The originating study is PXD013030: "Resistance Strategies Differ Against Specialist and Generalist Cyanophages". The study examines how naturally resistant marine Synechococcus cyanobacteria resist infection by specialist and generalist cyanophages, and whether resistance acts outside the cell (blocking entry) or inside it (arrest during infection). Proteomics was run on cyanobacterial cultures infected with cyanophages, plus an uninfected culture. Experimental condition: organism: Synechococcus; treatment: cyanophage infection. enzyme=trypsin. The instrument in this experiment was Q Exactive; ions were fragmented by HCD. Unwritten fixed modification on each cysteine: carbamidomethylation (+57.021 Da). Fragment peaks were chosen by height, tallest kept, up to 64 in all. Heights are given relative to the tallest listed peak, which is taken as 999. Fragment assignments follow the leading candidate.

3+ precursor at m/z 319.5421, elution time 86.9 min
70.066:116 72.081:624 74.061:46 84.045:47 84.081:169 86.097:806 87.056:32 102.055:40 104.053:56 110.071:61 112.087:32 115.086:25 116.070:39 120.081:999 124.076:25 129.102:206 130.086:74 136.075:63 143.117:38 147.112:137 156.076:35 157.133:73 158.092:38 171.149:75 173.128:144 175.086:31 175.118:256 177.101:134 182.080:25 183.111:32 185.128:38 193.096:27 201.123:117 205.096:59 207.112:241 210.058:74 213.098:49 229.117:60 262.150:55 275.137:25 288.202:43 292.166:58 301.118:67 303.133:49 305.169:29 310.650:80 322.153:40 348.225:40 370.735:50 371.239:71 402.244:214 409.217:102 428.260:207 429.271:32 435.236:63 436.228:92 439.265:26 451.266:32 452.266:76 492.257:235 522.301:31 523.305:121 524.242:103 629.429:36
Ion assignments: nothing assigned
Likeliest peptide: no peptide assigned
Precursor neutral mass: 955.604 Da